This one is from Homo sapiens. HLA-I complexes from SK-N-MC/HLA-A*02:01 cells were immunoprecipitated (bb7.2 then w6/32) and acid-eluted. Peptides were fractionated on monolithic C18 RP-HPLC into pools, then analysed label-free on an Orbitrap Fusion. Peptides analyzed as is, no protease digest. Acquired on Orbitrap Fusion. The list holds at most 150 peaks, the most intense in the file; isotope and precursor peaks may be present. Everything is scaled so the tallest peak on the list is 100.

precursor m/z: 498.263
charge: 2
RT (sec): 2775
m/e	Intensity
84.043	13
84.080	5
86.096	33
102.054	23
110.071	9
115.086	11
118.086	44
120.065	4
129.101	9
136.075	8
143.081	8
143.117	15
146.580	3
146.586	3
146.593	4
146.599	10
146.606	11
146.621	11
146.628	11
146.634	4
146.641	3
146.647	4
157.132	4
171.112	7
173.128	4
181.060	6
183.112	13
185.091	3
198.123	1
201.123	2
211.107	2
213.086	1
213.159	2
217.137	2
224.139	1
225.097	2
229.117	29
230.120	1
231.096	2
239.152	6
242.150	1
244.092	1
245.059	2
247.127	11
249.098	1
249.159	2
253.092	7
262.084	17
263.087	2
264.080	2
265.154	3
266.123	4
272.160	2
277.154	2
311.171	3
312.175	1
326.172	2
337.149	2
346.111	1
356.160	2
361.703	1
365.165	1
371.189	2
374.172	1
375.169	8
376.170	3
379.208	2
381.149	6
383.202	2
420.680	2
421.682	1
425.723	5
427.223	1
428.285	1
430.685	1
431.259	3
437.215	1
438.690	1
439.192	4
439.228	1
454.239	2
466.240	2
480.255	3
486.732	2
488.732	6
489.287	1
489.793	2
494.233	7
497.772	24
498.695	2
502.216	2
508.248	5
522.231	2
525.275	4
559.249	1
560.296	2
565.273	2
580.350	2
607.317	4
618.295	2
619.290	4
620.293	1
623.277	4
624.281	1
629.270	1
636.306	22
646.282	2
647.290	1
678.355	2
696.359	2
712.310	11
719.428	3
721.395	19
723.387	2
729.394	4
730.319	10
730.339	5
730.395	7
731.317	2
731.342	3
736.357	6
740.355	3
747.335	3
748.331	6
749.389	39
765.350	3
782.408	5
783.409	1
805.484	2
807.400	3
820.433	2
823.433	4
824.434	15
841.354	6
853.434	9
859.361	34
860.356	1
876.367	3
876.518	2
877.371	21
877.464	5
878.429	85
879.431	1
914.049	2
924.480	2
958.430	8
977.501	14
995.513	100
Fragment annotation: 118.09 is y1 +V; 247.13 is y2 +E; 740.36 is y6; 853.43 is y7 +I; 427.22 is y7 2+; 924.48 is y8 +A; 143.08 is b2 +AA; 371.19 is b4 +ID; 508.25 is b5 +H; 636.31 is b6 +Q; 749.39 is b7 +I; 878.43 is b8 +E; 229.12 is y2-H2O; 607.32 is y5-H2O; 618.30 is b6-H2O; 115.09 is a2; 480.26 is a5; 721.40 is a7; 995.51 is precursor; 379.21 is internal-HQI; 381.15 is internal-DHQ; 437.22 is internal-AIDH; 494.23 is internal-IDHQ; 84.04 is E-H2O immonium; 86.10 is L/I immonium; 102.05 is E immonium; 110.07 is H immonium; 230.12 is y2-H2O isotope; 879.43 is b8 isotope
Ranked matches:
* AAIDHQIEV [99%]
Monoisotopic mass: 994.5084 Da
Share of listed intensity explained: 49%
Bonds covered: 8 of 8
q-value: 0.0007
Protein: DmX-like protein 1 (DMXL1, Q9Y485)
Location: 473-481
Species: Homo sapiens
Precursor neutral mass: 994.511 Da
Stretches of unproven order: none
Further peaks fit a co-eluting peptide: NM[Oxidation]LPSSTEV [z=2] - 262.08 is b2; 375.17 is b3; 559.25 is b5; 619.29 is y6; 646.28 is b6; 747.34 is b7; 876.37 is b8